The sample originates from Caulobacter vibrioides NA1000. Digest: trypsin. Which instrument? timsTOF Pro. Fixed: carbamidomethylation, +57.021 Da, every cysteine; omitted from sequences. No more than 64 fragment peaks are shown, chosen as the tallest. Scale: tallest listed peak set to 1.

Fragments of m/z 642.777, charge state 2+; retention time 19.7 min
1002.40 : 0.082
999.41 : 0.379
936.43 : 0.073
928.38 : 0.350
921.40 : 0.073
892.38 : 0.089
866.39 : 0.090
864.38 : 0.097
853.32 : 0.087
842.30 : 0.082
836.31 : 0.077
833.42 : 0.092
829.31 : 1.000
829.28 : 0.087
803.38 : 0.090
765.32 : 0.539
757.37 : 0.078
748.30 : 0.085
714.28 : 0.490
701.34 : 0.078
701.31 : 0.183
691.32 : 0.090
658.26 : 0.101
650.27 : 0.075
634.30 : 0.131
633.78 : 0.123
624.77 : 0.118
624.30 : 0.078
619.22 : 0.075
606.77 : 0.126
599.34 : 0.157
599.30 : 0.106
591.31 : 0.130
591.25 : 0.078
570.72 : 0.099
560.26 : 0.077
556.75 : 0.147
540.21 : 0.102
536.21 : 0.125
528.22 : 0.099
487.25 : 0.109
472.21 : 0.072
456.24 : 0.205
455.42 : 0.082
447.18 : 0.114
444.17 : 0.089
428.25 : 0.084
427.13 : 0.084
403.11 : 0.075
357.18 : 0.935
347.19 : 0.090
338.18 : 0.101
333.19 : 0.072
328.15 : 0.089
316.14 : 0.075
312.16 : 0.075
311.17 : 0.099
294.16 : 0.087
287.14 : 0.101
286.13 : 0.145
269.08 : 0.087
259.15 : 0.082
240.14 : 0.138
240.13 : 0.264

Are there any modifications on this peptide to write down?
Yes; oxidation on M10 and oxidation on M11.

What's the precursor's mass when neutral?
Applying (m/z − 1.00728) × 2 yields 1283.539 Da.

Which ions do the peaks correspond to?
357.18 -> b4, 528.22 -> y4, 556.75 -> y10^2, 714.28 -> y6, 829.31 -> y7, 864.38 -> y8-CH4SO, 928.38 -> y8, 999.41 -> y9

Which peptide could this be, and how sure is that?
1) GDIAVDDASM[+15.9949]M[+15.9949]K [high, 99%]

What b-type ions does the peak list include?
b4.

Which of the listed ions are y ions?
y4, y6, y7, y8, y9 and y10.

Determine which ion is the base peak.
The annotation at m/z 829.31 is y7, which stands for the last 7 residues (DDASMMK), charge 1+.